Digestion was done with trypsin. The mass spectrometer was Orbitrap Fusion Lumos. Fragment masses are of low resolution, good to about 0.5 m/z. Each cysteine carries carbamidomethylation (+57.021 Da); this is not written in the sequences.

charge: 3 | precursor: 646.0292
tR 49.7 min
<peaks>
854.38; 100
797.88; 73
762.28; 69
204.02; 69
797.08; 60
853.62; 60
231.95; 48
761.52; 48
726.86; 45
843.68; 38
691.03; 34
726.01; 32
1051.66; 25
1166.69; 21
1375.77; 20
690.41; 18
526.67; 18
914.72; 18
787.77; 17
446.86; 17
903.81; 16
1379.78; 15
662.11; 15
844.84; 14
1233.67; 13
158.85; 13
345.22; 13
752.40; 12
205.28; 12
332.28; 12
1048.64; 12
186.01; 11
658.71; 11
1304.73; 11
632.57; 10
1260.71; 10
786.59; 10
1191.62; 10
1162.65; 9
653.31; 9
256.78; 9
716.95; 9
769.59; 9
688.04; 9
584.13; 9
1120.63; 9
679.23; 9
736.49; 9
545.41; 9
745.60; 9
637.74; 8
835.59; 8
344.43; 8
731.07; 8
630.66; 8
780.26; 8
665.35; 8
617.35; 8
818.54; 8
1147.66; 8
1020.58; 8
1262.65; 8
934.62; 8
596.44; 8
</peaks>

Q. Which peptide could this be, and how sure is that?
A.
- MVLAAAGGVDHKQLVDLAK [confident]

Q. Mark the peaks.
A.
y(9)²⁺	526.67
y(5)	545.41
y(10)²⁺	584.13
b(7)-H2O	596.44
y(12)²⁺	662.11
y(13)²⁺	690.41
y(14)-H2O²⁺	716.95
y(14)²⁺	726.01
b(9)-H2O or y(15)-H2O²⁺	752.40
y(15)²⁺	761.52
y(7)	786.59
y(16)²⁺	797.08
y(17)²⁺	853.62
y(8)	914.72
y(9)	1051.66
y(10)	1166.69
b(13)-H2O	1260.71
y(13)	1379.78

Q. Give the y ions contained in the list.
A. y5, y7, y8, y9, y10, y12, y13, y14, y15, y16 and y17.